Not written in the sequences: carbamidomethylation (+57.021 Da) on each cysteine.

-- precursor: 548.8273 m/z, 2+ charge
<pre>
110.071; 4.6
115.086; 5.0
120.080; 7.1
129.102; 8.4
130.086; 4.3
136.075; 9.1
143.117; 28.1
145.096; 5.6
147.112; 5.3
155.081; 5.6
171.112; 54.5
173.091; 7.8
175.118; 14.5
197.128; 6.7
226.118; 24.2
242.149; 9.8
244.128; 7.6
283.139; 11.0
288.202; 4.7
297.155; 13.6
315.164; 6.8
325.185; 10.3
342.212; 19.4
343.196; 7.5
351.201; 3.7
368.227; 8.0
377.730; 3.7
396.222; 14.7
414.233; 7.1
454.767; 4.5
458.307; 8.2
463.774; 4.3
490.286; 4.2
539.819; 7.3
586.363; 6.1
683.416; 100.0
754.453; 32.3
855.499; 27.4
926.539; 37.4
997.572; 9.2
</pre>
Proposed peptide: VAATAPQGILR
Certainty: very high
Modified residues: none
Theoretical neutral mass: 1095.6400 Da
Error: +0.0 ppm
Intensity explained: 89%
Neutral mass: 1095.640 Da
Residues the ladder does not order: G8-I9
Peaks accounted for: 143.12 (a2), 145.10 (internal AT-CO), 155.08 (internal AT-H2O), 171.11 (b2), 173.09 (internal AT), 175.12 (y1), 226.12 (internal PQ), 242.15 (b3), 244.13 (internal AAT), 283.14 (internal PQG), 288.20 (y2), 297.16 (internal APQ), 315.16 (internal AATA), 325.19 (b4-H2O), 342.21 (y6^2), 343.20 (b4), 377.73 (y7^2), 396.22 (b5-H2O), 414.23 (b5), 454.77 (y9-H2O^2), 458.31 (y4), 463.77 (y9^2), 490.29 (y10-H2O^2), 539.82 (parent-H2O^2), 586.36 (y5), 683.42 (y6), 754.45 (y7), 855.50 (y8), 926.54 (y9), 997.57 (y10)

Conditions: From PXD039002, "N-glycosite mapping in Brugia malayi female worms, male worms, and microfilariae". Organism: Brugia malayi. Experimental condition: material: whole worms; time: adult male; treatment: PNGase F deglycosylation in 18O water; extract: total tryptic peptides (no enrichment). Enzyme used for proteolysis: trypsin. The instrument in this experiment was Q Exactive.